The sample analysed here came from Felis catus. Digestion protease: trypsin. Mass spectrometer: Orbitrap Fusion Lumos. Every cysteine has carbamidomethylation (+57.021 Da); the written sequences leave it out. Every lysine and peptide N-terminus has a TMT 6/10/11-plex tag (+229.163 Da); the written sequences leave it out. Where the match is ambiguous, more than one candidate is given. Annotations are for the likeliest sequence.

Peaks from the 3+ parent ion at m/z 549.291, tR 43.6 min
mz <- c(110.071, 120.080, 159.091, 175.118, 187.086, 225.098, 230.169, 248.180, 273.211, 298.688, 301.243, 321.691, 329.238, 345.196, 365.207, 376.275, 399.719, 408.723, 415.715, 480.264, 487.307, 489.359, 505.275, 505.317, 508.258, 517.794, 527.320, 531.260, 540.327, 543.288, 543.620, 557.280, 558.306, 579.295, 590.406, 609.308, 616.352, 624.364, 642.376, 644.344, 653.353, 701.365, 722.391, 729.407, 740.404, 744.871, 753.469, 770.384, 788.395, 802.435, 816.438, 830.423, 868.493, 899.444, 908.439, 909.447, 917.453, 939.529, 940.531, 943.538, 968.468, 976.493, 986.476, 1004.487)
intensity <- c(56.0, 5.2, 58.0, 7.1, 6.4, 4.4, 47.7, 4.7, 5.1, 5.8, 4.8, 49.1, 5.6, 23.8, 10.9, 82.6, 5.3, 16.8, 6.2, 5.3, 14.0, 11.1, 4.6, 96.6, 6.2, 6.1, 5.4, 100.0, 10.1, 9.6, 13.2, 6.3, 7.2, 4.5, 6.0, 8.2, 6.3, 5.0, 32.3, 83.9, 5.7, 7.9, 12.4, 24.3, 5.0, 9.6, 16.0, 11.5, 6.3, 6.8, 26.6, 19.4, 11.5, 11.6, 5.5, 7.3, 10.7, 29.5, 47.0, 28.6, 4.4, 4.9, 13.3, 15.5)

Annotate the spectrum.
{"110.071": "Imm-H", "159.091": "Imm-W", "225.098": "int(SH)", "230.169": "whole tag", "321.691": "y3++", "345.196": "b1+", "365.207": "y4++", "376.275": "y1+", "399.719": "y5-H2O++", "408.723": "y5++", "487.307": "y2-H2O+", "505.317": "y2+", "531.260": "b3+", "543.288": "p-H2O+++", "543.620": "p-H2O+++ 13C", "558.306": "y7++", "616.352": "a4+", "624.364": "y3-H2O+", "642.376": "y3+", "644.344": "b4+", "729.407": "y4+", "816.438": "y5+", "830.423": "b5+", "899.444": "b6-H2O+", "917.453": "b6+", "976.493": "a7+", "986.476": "b7-H2O+", "1004.487": "b7+"}

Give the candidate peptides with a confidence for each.
* DADLWSSHEK	0.99